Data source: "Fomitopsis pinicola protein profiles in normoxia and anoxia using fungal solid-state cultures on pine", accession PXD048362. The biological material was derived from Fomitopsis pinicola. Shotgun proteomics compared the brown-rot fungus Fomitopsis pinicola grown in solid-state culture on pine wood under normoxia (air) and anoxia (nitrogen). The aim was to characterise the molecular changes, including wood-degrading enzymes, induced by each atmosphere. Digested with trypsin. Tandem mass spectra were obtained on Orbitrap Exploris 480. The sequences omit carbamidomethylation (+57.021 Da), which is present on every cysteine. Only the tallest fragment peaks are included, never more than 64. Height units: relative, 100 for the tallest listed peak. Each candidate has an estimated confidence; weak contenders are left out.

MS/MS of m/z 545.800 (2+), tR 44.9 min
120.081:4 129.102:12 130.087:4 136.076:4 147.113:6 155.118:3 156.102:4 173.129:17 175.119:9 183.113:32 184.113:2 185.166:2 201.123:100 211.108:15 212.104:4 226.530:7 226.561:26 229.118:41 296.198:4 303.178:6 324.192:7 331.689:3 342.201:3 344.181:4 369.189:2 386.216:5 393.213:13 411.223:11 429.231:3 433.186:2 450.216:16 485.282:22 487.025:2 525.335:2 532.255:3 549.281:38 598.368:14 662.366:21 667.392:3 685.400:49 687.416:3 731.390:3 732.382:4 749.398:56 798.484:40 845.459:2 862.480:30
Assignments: [(175.119, "y1"), (201.123, "a2"), (211.108, "b2-H2O"), (229.118, "b2"), (303.178, "y2"), (324.192, "b3-H2O"), (331.689, "y5^2"), (342.201, "b3"), (386.216, "y3-CH4SO"), (411.223, "b4-H2O"), (429.231, "b4"), (433.186, "y3-NH3"), (450.216, "y3"), (485.282, "y4-CH4SO"), (532.255, "y4-NH3"), (549.281, "y4"), (598.368, "y5-CH4SO"), (662.366, "y5"), (685.400, "y6-CH4SO"), (731.390, "y6-H2O"), (749.398, "y6"), (798.484, "y7-CH4SO"), (845.459, "y7-NH3"), (862.480, "y7")]
Best hit: EVLSIVM[Oxidation]QR
Estimated confidence: 99%
Modifications: oxidation on M7 | Calculated mass: 1089.5852 Da | Backbone bonds with an ion: 7 of 8 | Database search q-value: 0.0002